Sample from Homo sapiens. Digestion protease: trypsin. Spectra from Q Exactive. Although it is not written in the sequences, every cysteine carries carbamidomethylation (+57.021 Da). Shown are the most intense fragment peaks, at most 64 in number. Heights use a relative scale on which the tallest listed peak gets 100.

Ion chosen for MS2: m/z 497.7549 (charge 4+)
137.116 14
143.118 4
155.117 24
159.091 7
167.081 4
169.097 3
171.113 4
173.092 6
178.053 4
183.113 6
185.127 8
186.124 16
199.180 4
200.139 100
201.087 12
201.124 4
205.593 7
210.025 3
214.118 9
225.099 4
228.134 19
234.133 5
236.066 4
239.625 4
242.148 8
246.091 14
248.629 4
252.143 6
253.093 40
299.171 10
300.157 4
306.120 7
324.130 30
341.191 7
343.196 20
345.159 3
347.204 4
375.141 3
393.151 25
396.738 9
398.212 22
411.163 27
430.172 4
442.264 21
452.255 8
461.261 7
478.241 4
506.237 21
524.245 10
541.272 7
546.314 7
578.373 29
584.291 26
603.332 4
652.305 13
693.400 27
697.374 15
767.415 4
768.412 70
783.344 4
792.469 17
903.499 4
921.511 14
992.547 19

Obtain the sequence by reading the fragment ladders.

The precursor's neutral mass is 1986.990 Da, given m/z 497.7549 and charge 4+.

For the y series, read from the C-terminus and start from water plus a proton (19.018):
y1 185.127: +166.109 = R(+10.01)
y2 242.148: +57.021 = G
y3 343.196: +101.048 = T
y4 442.264: +99.068 = V
y5 578.373: +136.109 = K(+8.01)
y6 693.400: +115.027 = D
y7 792.469: +99.069 = V
y8 921.511: +129.042 = E
y9 992.547: +71.036 = A
Last y -> MH+ (whole peptide): 995.45 = a gap of unknown composition

b series, read from the N-terminus, starting from a proton (1.007):
b2 253.093: +252.086 = a gap consistent with D + H
b3 324.130: +71.037 = A
b4 411.163: +87.033 = S
b5 524.245: +113.082 = L/I
b6 652.305: +128.060 = Q
b7 783.344: +131.039 = M

From b 783.344, y 992.547 and the neutral mass: 213.11 = a gap consistent with G + R, or N + V

These singly charged ions give only part of the sequence: <252.086>ASLQM<213.11>AEVDK[Label:13C(6)15N(2)]VTGR[Label:13C(6)15N(4)]. Any L could be I.

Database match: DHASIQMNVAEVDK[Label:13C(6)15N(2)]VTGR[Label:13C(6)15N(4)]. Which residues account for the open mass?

DH accounts for the 252.086 gap (calc. 252.086).
NV accounts for the 213.11 gap (calc. 213.111).
Total: 1986.991 Da calculated, 1986.990 Da from the precursor.

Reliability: almost certain, 99%
Fragment ions: internal VA-CO at 143.118, internal VA at 171.113, internal AE-CO at 173.092, internal SI-H2O at 183.113, y1 at 185.127, internal NV-CO at 186.124, internal AE at 201.087, internal SI at 201.124, internal NV at 214.118, a2 at 225.099, y2 at 242.148, internal MN at 246.091, internal DK[Label:13C(6)15N(2)] at 252.143, b2 at 253.093, internal VAE at 300.157, b3-H2O at 306.120, b3 at 324.130, y3 at 343.196, internal MNV at 345.159, y6^2 at 347.204, b4-H2O at 393.151, y7^2 at 396.738, b4 at 411.163, y4 at 442.264, y8-H2O^2 at 452.255, y8^2 at 461.261, b5-H2O at 506.237, b5 at 524.245, y10^2 at 546.314, y5 at 578.373, y11^2 at 603.332, b6 at 652.305, y6 at 693.400, b7 at 783.344, y7 at 792.469, y8-H2O at 903.499, y8 at 921.511, y9 at 992.547